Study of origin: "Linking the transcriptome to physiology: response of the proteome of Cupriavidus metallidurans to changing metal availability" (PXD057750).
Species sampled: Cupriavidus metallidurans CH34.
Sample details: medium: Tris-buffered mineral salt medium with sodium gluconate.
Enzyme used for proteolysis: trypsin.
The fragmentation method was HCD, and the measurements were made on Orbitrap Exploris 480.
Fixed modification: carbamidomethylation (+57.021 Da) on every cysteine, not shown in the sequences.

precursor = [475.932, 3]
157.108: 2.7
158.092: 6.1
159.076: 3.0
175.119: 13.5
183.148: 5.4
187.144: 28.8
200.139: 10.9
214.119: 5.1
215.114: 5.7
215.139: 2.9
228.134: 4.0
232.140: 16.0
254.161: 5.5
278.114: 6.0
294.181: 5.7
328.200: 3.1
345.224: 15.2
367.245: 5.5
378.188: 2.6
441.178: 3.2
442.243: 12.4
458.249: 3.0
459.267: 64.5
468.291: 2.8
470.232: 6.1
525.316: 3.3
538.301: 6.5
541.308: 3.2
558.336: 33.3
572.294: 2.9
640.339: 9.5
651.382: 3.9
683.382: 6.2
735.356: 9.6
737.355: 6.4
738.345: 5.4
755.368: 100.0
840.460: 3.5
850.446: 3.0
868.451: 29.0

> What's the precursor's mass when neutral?
1424.774 Da, where the mass equals 3 times (m/z − 1.00728).

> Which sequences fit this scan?
RPLTGDDLVNIGR (secure, 99%)

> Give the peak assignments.
755.37 b7, 459.27 y4, 558.34 y5, 868.45 b8, 187.14 internal LT-CO, 232.14 y2, 345.22 y3, 175.12 y1, 442.24 y4-NH3, 200.14 internal NI-CO, 640.34 b6, 737.36 b7-H2O, 158.09 y1-NH3, 215.11 y2-NH3, 367.25 b3, 254.16 b2, 738.35 b7-NH3, 214.12 internal VN, 228.13 internal NI, 840.46 a8, 525.32 b5, 541.31 y5-NH3, 328.20 y3-NH3, 850.45 b8-H2O, 159.08 internal TG, 215.14 internal LT, 468.29 b4, 157.11 y1-H2O, 378.19 b7++

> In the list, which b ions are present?
b2, b3, b4, b5, b6, b7 and b8.